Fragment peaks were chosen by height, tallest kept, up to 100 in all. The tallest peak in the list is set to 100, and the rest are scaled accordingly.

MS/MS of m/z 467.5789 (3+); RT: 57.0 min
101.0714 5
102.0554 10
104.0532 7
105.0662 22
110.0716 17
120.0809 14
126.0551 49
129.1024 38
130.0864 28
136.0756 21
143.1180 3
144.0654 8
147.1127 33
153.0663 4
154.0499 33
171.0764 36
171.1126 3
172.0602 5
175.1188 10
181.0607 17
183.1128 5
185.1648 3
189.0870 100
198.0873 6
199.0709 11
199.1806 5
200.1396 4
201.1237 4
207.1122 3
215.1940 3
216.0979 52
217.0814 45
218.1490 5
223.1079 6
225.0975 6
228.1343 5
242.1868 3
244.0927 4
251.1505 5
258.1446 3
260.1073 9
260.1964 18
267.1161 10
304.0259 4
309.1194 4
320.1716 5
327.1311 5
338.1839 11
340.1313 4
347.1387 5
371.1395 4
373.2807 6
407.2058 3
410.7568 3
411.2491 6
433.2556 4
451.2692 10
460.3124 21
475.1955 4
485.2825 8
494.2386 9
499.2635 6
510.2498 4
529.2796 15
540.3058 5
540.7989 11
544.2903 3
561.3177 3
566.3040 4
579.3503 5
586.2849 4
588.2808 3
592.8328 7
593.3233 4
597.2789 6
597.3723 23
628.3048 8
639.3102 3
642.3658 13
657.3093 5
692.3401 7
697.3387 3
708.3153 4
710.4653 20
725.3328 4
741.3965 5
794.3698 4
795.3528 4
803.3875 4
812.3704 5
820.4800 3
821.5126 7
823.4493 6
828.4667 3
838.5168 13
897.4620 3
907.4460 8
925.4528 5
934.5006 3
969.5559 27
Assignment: SESQMQLHSIIK [0.99]
Modified residues: none | Theoretical neutral mass: 1399.7129 Da | Mass error: +1.4 ppm | Share of listed intensity explained: 47% | Backbone bonds with an ion: 9 of 11 | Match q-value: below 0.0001 | Measured neutral mass: 1399.715 Da
Peak assignments: 101.0714 imm. Q, 102.0554 imm. E, 104.0532 imm. M, 110.0716 imm. H, 129.1024 y1-H2O, 130.0864 y1-NH3, 147.1127 y1, 189.0870 a2, 199.0709 b2-H2O, 217.0814 b2, 242.1868 y2-H2O, 260.1964 y2, 320.1716 int(LHS-H2O), 338.1839 int(LHS), 347.1387 int(SQM), 373.2807 y3, 410.7568 y7-H2O++, 411.2491 y7-NH3++, 451.2692 int(LHSI), 460.3124 y4, 475.1955 int(SQMQ), 485.2825 y8++, 510.2498 int(MQLH), 540.3058 y9-H2O++, 540.7989 y9-NH3++, 592.8328 y10++, 597.3723 y5, 710.4653 y6, 838.5168 y7, 969.5559 y8
Probably mixed in: RQVDELYSMTR [z=3] - 175.1188 y1, 407.2058 y3, 494.2386 y4, 499.2635 b4, 628.3048 b5

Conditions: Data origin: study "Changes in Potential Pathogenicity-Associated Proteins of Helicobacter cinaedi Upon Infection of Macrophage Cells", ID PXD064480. Taxonomy: Helicobacter cinaedi CCUG 18818 = ATCC BAA-847. Conditions of this sample: strain: ATCC BAA-847. Digestion was done with trypsin. What were the spectra measured on? Q Exactive HF.